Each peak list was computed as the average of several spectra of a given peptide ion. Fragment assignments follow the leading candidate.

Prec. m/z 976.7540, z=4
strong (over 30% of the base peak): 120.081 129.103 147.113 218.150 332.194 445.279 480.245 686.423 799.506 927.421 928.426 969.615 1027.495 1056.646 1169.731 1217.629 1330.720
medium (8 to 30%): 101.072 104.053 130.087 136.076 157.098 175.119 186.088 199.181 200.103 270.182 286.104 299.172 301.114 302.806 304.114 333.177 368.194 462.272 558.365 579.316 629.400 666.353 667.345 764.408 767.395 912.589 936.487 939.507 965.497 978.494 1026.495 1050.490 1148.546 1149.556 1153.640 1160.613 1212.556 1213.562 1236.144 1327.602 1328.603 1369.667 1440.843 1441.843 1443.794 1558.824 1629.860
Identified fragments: 147.113 y1 +K, 332.194 y3 +GQ, 445.279 y4 +L, 558.365 y5 +L, 629.400 y6 +A, 686.423 y7 +G, 799.506 y8 +I, 912.589 y9 +I, 969.615 y10 +G, 1056.646 y11 +S, 1169.731 y12 +L, 1440.843 y15 +GDV, 186.088 b3 +GAG, 764.408 b9, 1160.613 b13, 1217.629 b14 +G, 1330.720 b15 +I, 1443.794 b16 +I, 1558.824 b17 +D, 1629.860 b18 +A, 965.497 b22^2, 129.103 y1-H2O, 130.087 y1-NH3, 368.194 b5-H2O, 101.072 a2, 270.182 VVA internal, 299.172 LGQ internal, 301.114 GN[Deamidated]AG internal, 104.053 M immonium, 1441.843 y15+i
Proposed sequence: GAGTVVAAHPDALGIIDAGN[Deamidated]AGMASGGMGDVLSGIIGALLGQK 99%
Modified residues: deamidation on N20 | Chemical formula: C167H279N47O56S2 | Share of listed intensity explained: 54% | Bond coverage: 21 of 42 | Organism: Escherichia coli | Residues the ladder does not order: G1-G3, T4-H9, P10-L13, G19-G22, M23-M28, G29-V31, G41-Q42

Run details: Origin (species): Escherichia coli. Dissociation method: HCD.